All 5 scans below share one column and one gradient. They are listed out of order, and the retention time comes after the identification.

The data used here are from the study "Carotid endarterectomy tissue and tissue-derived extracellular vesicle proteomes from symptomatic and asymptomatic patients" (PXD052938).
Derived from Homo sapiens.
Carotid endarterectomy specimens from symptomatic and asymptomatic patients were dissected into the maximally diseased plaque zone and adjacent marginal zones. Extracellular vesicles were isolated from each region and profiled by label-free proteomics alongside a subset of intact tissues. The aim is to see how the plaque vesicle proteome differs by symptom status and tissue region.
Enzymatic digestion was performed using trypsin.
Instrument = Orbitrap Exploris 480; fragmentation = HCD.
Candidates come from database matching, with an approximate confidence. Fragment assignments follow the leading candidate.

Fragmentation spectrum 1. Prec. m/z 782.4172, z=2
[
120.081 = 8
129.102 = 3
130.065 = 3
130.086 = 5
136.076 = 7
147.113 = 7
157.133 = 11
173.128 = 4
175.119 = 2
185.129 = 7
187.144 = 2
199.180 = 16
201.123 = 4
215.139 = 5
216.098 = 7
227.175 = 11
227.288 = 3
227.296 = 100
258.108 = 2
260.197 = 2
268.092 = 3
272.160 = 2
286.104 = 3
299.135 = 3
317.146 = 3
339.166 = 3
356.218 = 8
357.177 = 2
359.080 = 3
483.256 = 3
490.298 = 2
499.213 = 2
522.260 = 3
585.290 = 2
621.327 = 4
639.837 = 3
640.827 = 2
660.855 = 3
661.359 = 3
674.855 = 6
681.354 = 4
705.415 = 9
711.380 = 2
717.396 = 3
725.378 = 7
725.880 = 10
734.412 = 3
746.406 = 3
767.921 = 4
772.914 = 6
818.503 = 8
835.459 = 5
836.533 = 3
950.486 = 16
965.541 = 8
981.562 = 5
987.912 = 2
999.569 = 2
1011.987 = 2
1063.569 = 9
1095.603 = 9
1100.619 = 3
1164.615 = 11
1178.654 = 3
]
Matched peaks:
- 147.113: y1
- 260.197: y2
- 522.260: y4
- 621.327: y5
- 734.412: y6
- 835.459: y7
- 950.486: y8
- 1063.569: y9
- 1164.615: y10
- 185.129: b2
- 272.160: b3
- 129.102: y1-H2O
- 130.086: y1-NH3
- 999.569: y9-CH4SO
- 1100.619: y10-CH4SO
- 681.354: y12-H2O++
- 483.256: b5-H2O
- 157.133: a2
- 299.135: int SQT-H2O
- 317.146: int SQT
ID: AISQTIDTIVDM[+15.9949]IK
Confidence in the match: 99%
Close rivals: nothing close
Recorded at 69.8 min

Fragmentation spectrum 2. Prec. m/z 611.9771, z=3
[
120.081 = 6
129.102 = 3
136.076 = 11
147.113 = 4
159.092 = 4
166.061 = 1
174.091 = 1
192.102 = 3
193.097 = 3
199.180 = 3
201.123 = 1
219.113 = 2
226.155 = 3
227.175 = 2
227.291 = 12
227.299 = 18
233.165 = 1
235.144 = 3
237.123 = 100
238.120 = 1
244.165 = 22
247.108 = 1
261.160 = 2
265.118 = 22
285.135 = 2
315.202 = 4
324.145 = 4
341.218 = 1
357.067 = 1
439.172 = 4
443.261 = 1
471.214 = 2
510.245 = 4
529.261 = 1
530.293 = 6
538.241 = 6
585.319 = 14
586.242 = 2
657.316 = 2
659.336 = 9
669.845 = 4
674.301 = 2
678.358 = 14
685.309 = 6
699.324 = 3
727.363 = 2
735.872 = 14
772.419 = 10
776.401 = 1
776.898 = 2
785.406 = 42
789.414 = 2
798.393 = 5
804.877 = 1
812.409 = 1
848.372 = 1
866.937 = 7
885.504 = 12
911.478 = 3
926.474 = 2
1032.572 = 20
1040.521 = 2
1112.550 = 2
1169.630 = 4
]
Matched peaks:
- 147.113: y1
- 244.165: y2
- 315.202: y3
- 443.261: y4
- 530.293: y5
- 659.336: y6
- 772.419: y7
- 885.504: y8
- 1032.572: y9
- 1169.630: y10
- 585.319: y10++
- 678.358: y11++
- 735.872: y12++
- 785.406: y13++
- 866.937: y14++
- 265.118: b2
- 129.102: y1-H2O
- 226.155: y2-H2O
- 669.845: y11-NH3++
- 727.363: y12-NH3++
- 776.401: y13-H2O++
- 776.898: y13-NH3++
- 247.108: b2-H2O
- 237.123: a2
- 199.180: int LL-CO
- 227.175: int LL
- 233.165: int FL-CO
- 261.160: int FL
- 285.135: int HF
- 324.145: int WH
- 439.172: int DWH
- 471.214: int WHF
- 538.241: int VDWH
- 586.242: int DWHF
- 120.081: imm. F
- 136.076: imm. Y
- 159.092: imm. W
ID: TYVDWHFLLESQAPK
Confidence in the match: 99%
Close rivals: nothing close
Recorded at 67.5 min

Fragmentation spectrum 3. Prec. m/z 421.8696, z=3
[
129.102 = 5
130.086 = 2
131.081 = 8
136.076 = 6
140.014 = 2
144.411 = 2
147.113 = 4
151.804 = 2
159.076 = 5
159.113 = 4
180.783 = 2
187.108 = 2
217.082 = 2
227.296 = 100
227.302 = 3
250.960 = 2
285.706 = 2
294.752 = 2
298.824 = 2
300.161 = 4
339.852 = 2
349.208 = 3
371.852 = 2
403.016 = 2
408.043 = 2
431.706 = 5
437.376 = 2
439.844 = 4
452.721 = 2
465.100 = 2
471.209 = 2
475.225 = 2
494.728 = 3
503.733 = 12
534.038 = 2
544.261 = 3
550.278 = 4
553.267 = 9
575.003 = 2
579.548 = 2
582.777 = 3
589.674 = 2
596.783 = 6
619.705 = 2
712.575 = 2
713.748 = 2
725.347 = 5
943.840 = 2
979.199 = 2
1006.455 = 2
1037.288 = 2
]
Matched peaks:
- 147.113: y1
- 349.208: y3
- 725.347: y6
- 431.706: y7++
- 475.225: y8++
- 1006.455: y9
- 503.733: y9++
- 553.267: y10++
- 596.783: y11++
- 159.076: b2
- 129.102: y1-H2O
- 130.086: y1-NH3
- 494.728: y9-H2O++
- 544.261: y10-H2O++
- 131.081: a2
ID: ASVGSHNFDTTK
Confidence in the match: 99%
Close rivals: nothing close
Recorded at 8.0 min

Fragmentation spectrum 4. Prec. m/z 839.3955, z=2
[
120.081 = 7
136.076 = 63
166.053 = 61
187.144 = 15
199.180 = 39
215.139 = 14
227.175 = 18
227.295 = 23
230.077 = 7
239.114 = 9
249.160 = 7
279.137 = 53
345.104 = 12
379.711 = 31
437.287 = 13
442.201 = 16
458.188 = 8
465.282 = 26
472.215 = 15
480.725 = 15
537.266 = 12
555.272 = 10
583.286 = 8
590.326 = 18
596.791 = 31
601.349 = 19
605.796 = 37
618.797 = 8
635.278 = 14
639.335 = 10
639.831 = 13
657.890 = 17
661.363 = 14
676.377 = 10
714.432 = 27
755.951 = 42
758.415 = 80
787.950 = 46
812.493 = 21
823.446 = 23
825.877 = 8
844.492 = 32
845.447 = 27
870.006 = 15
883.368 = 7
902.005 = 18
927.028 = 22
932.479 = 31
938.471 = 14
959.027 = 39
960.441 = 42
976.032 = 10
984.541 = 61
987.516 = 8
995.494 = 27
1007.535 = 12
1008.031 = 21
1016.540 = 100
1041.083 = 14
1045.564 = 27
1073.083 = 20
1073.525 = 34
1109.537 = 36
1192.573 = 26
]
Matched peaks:
- 166.053: y1
- 279.137: y2
- 442.201: y3
- 472.215: b4
- 635.278: b5
- 960.441: b8
- 480.725: b8++
- 1073.525: b9
- 537.266: b9++
- 618.797: b10++
- 215.139: y2-CH4SO
- 136.076: imm. Y
ID: RAEDYPIDLYYLM[+15.9949]
Confidence in the match: 99%
Close rivals: nothing close
Recorded at 69.6 min

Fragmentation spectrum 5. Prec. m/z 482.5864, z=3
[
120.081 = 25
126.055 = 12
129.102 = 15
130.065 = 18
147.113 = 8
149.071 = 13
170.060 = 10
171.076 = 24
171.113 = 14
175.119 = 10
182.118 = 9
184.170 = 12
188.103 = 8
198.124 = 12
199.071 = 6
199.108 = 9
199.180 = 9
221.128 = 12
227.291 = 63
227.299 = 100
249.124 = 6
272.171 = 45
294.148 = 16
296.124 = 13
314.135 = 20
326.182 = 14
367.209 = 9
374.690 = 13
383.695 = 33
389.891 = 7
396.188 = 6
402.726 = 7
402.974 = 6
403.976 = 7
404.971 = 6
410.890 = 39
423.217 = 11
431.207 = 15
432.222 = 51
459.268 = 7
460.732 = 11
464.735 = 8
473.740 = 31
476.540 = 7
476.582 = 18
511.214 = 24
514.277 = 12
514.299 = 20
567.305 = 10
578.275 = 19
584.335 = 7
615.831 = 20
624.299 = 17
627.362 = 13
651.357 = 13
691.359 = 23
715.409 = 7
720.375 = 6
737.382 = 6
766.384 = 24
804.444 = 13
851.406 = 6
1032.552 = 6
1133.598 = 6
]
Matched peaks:
- 147.113: y1
- 294.148: y2
- 431.207: y3
- 578.275: y4
- 691.359: y5
- 804.444: y6
- 402.726: y6++
- 459.268: y7++
- 1032.552: y8
- 1133.598: y9
- 567.305: y9++
- 615.831: y10++
- 410.890: y10+++
- 129.102: y1-H2O
- 367.209: y3-CH4SO
- 514.277: y4-CH4SO
- 627.362: y5-CH4SO
- 199.071: b2-NH3
- 296.124: b3-NH3
- 396.188: b4-H2O
- 511.214: b5-H2O
- 624.299: b6-H2O
- 737.382: b7-H2O
- 188.103: a2
- 476.582: precursor-H2O+++
- 314.135: int PTD
- 120.081: imm. F
ID: QSPTDILLFHM[+15.9949]K
Confidence in the match: 99%
Close rivals: nothing close
Recorded at 47.1 min